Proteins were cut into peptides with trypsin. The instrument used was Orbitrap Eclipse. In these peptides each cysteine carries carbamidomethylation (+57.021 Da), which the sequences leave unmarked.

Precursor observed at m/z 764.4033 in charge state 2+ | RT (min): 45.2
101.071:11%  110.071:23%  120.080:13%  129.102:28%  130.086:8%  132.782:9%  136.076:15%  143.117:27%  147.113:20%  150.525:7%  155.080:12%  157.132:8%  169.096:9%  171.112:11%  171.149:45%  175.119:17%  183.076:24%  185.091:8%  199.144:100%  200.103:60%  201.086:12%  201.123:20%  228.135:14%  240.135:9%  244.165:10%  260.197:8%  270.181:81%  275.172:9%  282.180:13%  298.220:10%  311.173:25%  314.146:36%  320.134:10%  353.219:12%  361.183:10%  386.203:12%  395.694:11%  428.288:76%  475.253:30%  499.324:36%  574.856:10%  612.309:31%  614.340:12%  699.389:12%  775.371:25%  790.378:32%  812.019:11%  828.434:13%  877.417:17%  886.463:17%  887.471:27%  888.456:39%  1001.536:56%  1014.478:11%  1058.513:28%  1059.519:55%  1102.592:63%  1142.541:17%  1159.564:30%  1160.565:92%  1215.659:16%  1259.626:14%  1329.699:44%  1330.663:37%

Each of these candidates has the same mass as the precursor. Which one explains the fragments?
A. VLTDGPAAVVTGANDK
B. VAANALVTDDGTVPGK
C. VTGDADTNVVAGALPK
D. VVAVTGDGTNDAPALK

It's D: VVAVTGDGTNDAPALK.

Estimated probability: 99%
Peak identities: 147.113 -> y1; 260.197 -> y2; 428.288 -> y4; 499.324 -> y5; 886.463 -> y9; 1058.513 -> y11; 1159.564 -> y12; 199.144 -> b2; 270.181 -> b3; 129.102 -> y1-H2O; 130.086 -> y1-NH3; 1142.541 -> y12-NH3; 171.149 -> a2; 240.135 -> int APA; 282.180 -> int PAL; 353.219 -> int APAL